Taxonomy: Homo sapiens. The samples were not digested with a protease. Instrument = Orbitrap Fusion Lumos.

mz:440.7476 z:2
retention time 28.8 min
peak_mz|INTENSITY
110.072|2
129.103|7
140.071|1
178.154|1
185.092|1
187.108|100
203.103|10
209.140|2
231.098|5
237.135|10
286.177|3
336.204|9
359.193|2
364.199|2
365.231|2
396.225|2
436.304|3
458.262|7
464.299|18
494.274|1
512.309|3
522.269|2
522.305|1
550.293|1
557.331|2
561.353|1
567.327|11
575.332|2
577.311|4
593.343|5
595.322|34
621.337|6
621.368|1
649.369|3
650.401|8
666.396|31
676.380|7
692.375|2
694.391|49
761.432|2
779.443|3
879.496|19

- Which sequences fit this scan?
  TEKVHVPA
Conf.: 99%
Runners-up: nothing close

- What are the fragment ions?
  187.108 -> y2, 694.391 -> b6, 595.322 -> b5, 666.396 -> a6, 464.299 -> internal-KVHV, 567.327 -> a5, 203.103 -> a2, 237.135 -> internal-VH, 336.204 -> internal-VHV, 650.401 -> y6, 676.380 -> b6-H2O, 458.262 -> b4, 231.098 -> b2, 577.311 -> b5-H2O, 286.177 -> y3, 779.443 -> y7, 359.193 -> b3, 365.231 -> internal-KVH, 209.140 -> internal-VH-CO, 761.432 -> y7-H2O, 396.225 -> b7++, 110.072 -> Imm-H, 522.305 -> y5, 494.274 -> internal-EKVH

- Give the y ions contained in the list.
  y2, y3, y5, y6 and y7.